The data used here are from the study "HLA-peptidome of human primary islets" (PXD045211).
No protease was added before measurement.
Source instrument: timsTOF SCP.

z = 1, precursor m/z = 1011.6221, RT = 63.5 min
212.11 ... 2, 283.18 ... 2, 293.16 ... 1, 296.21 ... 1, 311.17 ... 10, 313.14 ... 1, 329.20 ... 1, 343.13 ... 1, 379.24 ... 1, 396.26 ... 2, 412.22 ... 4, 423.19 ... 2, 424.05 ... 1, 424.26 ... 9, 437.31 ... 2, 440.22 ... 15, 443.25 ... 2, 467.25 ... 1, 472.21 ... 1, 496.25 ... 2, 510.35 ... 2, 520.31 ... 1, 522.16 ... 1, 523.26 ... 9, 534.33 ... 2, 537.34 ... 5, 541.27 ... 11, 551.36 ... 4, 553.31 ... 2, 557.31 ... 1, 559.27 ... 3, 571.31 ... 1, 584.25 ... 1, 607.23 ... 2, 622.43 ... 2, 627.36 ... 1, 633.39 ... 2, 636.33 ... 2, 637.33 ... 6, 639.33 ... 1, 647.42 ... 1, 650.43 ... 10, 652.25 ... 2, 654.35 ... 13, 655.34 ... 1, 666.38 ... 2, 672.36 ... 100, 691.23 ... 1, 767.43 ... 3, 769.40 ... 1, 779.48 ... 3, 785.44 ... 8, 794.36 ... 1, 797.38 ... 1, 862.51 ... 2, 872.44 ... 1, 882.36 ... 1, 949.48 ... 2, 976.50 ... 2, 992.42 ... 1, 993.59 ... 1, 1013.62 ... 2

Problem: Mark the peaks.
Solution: 311.17: internal PNV, 424.26: internal IPNV, 437.31: b4, 440.22: internal PNVE, 443.25: y4-H2O, 534.33: b5-NH3, 541.27: internal PNVET, 551.36: b5, 622.43: a6, 650.43: b6, 654.35: y6-H2O, 655.34: y6-H2O isotope, 672.36: y6, 767.43: y7-H2O, 785.44: y7, 862.51: b8-H2O, 993.59: prec-H2O

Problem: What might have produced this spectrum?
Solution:
1. ILIPNVETI (near certain, 99%)

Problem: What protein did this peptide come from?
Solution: Solute carrier family 38 member 10 (SLC38A10, Q9HBR0), residues 337 to 345.

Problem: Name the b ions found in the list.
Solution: b4, b5 and b6.

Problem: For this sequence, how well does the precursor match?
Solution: Theoretical m/z = 1011.6085, thus error = +13.5 ppm.

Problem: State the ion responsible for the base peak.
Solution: That's y6 at m/z 672.36, in other words the last 6 residues (PNVETI), charge 1+.